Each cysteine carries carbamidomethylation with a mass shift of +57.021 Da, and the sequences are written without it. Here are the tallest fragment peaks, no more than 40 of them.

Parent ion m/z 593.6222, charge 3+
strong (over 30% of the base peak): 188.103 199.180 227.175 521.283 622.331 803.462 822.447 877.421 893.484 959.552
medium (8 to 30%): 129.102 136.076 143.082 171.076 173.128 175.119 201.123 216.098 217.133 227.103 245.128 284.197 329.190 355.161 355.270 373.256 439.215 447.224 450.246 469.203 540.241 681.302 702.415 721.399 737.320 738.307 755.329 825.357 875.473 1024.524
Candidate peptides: {"NTPEQNAMATVTAFQR": "near certain, 99%"}
Mods: none | Elemental formula: C74H119N23O26S | Precursor error: +1.7 ppm | Source protein: Fructose-bisphosphate aldolase (PLOB_00017641, A0ABN8NH48) | Location: 241-256 | Organism: Porites lobata | Residues whose order the peaks leave open: N1-T2, P3-A7, F14-Q15
Labelled peaks: 175.119 = y1 +R, 450.246 = y3 +FQ, 521.283 = y4 +A, 622.331 = y5 +T, 721.399 = y6 +V, 822.447 = y7 +T, 893.484 = y8 +A, 1024.524 = y9 +M, 216.098 = b2 +NT, 755.329 = b7, 875.473 = y8-H2O, 737.320 = b7-H2O, 738.307 = b7-NH3, 188.103 = a2, 173.128 = TV-CO internal, 201.123 = TV internal, 227.103 = PE internal, 355.161 = PEQ internal, 469.203 = PEQN internal, 540.241 = PEQNA internal
Another precursor seems to contribute: ILGVTTLDVVR, charge 2, m/z 593.36; its peaks: 227.175 = b2, 284.197 = b3, 373.256 = y3, 702.415 = y6, 803.462 = y7, 959.552 = y9

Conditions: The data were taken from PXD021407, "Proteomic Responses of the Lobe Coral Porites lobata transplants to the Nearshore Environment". Taxonomy: Porites lobata. Sample conditions: material: coral fragment; extract: host S9 post-mitochondrial protein fraction, tryptic digest. Proteins were subjected to digestion with trypsin. How were the spectra acquired? On Q Exactive, using HCD.